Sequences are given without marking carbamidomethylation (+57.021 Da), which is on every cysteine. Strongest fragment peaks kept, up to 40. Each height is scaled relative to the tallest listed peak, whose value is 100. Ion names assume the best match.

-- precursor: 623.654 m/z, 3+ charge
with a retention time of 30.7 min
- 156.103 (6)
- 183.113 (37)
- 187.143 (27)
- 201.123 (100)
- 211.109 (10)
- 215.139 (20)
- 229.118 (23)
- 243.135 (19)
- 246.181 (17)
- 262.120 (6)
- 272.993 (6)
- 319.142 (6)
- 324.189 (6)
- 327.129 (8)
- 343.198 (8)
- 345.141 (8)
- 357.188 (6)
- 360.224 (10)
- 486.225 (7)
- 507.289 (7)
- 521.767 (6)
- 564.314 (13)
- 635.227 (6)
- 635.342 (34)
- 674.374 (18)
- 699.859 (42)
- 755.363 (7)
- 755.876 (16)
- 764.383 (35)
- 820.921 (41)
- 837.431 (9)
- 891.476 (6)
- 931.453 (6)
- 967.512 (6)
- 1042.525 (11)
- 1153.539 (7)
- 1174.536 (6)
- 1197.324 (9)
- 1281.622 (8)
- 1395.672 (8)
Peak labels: 246.181 is y2; 360.224 is y3; 507.289 is y4; 564.314 is y5; 1042.525 is y10; 521.767 is y10 2+; 635.342 is y12 2+; 699.859 is y13 2+; 764.383 is y14 2+; 820.921 is y15 2+; 229.118 is b2; 755.363 is b14 2+; 343.198 is y3-NH3; 755.876 is y14-NH3 2+; 211.109 is b2-H2O; 324.189 is b3-H2O; 1174.536 is b11-H2O; 201.123 is a2; 215.139 is internal LE-CO; 243.135 is internal LE; 262.120 is internal FN; 319.142 is internal GFN; 357.188 is internal EAR
ID: EVLEEARPGD[-18.0106]NIGFNVK
Conf.: 0.85
Next best: something else (confidence 0.15)
Mods: dehydration on D10 | Chemical formula: C82H129N23O27 | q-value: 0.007 | Observed mass: 1867.940 Da | Stretches of unproven order: E1-V2, A6-R7, P8-I12, V16-K17

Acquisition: BioID proximity labelling in gametocytes, streptavidin enrichment of biotinylated proteins, then LC-MS/MS proteomics. Experimental condition: organism: Plasmodium falciparum. Proteins were digested with trypsin. Fragmentation: HCD.